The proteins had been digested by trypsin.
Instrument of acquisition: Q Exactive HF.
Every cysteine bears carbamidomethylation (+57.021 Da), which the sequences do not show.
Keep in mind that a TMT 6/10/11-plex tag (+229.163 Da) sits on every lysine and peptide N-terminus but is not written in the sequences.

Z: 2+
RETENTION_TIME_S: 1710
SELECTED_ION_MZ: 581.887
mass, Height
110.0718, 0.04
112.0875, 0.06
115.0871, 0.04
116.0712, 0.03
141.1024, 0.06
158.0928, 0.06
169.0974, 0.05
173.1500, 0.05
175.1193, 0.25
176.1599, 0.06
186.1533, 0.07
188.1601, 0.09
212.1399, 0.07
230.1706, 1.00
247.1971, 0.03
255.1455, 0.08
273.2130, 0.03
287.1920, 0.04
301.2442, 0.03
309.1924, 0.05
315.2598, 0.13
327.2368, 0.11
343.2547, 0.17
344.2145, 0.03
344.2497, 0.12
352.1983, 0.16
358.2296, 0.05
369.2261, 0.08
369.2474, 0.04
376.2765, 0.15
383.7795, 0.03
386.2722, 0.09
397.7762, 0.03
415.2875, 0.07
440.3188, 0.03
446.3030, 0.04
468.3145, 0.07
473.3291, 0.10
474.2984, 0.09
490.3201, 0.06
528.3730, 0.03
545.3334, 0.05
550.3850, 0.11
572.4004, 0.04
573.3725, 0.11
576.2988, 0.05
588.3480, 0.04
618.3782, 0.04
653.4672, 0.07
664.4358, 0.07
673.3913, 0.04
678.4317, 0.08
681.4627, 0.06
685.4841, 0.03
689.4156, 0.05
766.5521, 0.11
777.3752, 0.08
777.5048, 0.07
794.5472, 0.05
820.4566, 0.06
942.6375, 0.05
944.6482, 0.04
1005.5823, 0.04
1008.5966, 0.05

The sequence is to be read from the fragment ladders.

Precursor m/z 581.887 at 2+ works out to 1161.759 Da neutral mass.

y series, read from the C-terminus, beginning at water plus a proton (19.018):
y1 175.1193: +156.1015 = R
y3 369.2261: +194.1068 = possibly P + P
y ion 678.4317: +309.2056 = an open gap
y ion 777.5048: +99.0731 = V
What is left from the last y ion to MH+: 385.26 = R with the terminal +229.16

With a proton (1.007) as the starting point, the b ladder from the N-terminus reads:
b1 386.2722: +385.2649 = R with the terminal +229.16
b ion 681.4627: +295.1905 = an open gap
b ion 794.5472: +113.0845 = L/I
(MH+ - H2O) less the final b ion: 350.21 = an open gap

b 681.4627 plus y 678.4317 differs from the neutral mass plus two protons by 196.12 = tentatively P + V, order unknown

That gives RV(196.12 Da)L(194.1068 Da)R; these steps do not settle the rest. Each L may be isoleucine.

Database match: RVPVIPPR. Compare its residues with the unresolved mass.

Gap 196.12 -> PV (196.121)
Gap 194.1068 -> PP (194.106)
Total: 1161.755 Da calculated, 1161.759 Da from the precursor.

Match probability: 0.99
Marked peaks: 112.0875 is R-17 immonium; 158.0928 is y1-17; 175.1193 is y1; 230.1706 is whole tag; 255.1455 is y2-17; 352.1983 is y3-17; 369.2261 is y3; 386.2722 is b1; 397.7762 is b5^2+; 446.3030 is b6^2+; 468.3145 is b2-17; 573.3725 is precursor-17^2+; 653.4672 is a4; 664.4358 is b4-17; 678.4317 is y6; 681.4627 is b4; 766.5521 is a5; 777.5048 is y7; 794.5472 is b5